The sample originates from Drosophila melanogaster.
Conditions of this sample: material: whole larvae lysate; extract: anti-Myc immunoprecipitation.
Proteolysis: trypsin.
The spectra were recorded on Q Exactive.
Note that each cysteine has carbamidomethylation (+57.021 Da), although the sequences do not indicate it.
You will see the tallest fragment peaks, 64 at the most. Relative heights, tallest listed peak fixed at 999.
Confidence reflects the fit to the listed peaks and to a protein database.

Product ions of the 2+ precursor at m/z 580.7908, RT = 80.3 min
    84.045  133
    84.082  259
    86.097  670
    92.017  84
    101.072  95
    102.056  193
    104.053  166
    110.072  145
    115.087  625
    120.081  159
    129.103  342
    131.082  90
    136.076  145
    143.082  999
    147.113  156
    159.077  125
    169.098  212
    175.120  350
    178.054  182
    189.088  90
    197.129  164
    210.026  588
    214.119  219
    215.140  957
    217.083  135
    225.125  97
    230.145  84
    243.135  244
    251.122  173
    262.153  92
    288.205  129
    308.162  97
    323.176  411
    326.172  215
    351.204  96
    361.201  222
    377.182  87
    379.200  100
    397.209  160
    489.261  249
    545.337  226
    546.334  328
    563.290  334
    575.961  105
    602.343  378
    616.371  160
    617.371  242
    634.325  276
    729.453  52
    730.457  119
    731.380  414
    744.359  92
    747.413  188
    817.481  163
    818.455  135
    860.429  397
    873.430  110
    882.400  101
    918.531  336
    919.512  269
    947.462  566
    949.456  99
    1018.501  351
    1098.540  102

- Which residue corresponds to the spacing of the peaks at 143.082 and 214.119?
  Taking the difference yields 71.037, in agreement with alanine (A), residue mass 71.037.

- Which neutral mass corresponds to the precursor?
  A neutral mass of 1159.567 Da follows from (m/z − 1.00728) × 2.

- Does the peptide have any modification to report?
  No reportable modification.

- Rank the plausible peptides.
  AAASEELQWR (prob. 0.99)

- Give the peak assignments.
  84.05  imm E-H2O
86.10  imm L/I
101.07  imm Q
102.06  imm E
115.09  a2
143.08  b2
175.12  y1
214.12  b3
361.20  y2
489.26  y3
602.34  y4
731.38  y5
860.43  y6
947.46  y7
1018.50  y8